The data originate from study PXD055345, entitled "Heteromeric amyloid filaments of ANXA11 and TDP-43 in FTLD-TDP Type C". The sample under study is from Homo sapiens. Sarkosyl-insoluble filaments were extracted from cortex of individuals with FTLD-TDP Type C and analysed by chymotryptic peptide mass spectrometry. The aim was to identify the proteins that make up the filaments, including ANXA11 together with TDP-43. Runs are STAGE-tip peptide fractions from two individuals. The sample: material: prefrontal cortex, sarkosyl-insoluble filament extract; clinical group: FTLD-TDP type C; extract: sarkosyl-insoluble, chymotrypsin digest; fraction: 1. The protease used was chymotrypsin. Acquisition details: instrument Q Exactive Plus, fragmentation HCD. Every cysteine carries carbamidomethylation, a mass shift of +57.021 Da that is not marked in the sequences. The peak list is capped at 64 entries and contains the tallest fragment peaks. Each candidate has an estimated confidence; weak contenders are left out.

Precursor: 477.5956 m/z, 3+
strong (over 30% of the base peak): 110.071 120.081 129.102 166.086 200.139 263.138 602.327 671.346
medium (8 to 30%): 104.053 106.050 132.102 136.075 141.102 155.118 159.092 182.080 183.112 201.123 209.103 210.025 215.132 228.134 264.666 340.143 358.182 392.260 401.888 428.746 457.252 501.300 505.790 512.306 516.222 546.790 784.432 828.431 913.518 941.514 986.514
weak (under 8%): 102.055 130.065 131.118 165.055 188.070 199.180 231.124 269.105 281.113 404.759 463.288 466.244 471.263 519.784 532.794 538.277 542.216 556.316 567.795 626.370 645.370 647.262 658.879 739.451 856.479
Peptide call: NLSDNRLKNLPF
Conf.: 0.99
Also possible: none found
Chemical formula: C63H103N19O19; Monoisotopic mass: 1429.7678 Da; Mass error: -1.9 ppm; Cleavages seen: 5 of 11; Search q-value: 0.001; Measured neutral mass: 1429.765 Da
Fragment ions: immonium F = 120.081, y1 = 166.086, a2 = 200.139, b2 = 228.134, y2 = 263.138, y10+++ = 401.888, b8++ = 471.263, y8++ = 501.300, y10++ = 602.327, a8 = 913.518, b8 = 941.514